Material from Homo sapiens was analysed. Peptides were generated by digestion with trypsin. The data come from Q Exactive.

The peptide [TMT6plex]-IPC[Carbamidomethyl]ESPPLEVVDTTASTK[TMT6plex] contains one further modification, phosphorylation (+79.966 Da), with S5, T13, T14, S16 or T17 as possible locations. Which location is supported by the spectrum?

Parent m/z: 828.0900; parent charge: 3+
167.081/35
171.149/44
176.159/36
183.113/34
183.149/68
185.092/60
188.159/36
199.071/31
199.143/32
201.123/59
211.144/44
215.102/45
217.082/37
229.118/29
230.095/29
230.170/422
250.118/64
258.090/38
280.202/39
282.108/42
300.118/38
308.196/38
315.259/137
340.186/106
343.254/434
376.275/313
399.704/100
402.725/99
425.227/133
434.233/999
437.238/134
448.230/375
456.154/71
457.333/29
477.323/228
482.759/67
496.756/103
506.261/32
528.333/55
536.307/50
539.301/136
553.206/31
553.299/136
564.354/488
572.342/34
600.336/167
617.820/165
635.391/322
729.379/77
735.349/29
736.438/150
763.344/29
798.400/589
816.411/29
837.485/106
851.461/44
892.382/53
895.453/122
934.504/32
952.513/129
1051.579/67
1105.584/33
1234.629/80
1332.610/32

The site is S5: [TMT6plex]-IPC[Carbamidomethyl]ES[Phospho]PPLEVVDTTASTK[TMT6plex]. With the modification on S5 there is a fit to y6 at 837.485, y7 at 952.513 and y8 at 1051.579; with it on T13 there is not. On the basis of y5 at 736.438, y6 at 837.485 and y7 at 952.513, the site that fits is S5, not T14. S5, not S16, is consistent with y3 at 564.354, y4 at 635.391 and y5 at 736.438.

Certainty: secure
Peak identities: b5-H3PO4 798.40; y3 564.35; b1 343.25; whole tag 230.17; y4 635.39; y1 376.28; y2 477.32; b3 600.34; y5 736.44; a1 315.26; internal PPLE 437.24; y7 952.51; b6-H3PO4 895.45; y6 837.49; internal PLE 340.19; b9-H3PO4 1234.63; b4 729.38; internal PL-CO 183.15; y8 1051.58; internal EV-CO 201.12; internal PPLEV 536.31; internal VD 215.10; internal VV-CO 171.15; internal PL 211.14; internal PC[Carbamidomethyl] 258.09; internal PPL 308.20; internal DT 217.08; a3 572.34; b8-H3PO4 1105.58; b9 1332.61; y7-H2O 934.50; internal VV 199.14; internal DT-H2O 199.07; internal EV 229.12; internal PC[Carbamidomethyl]-CO 230.10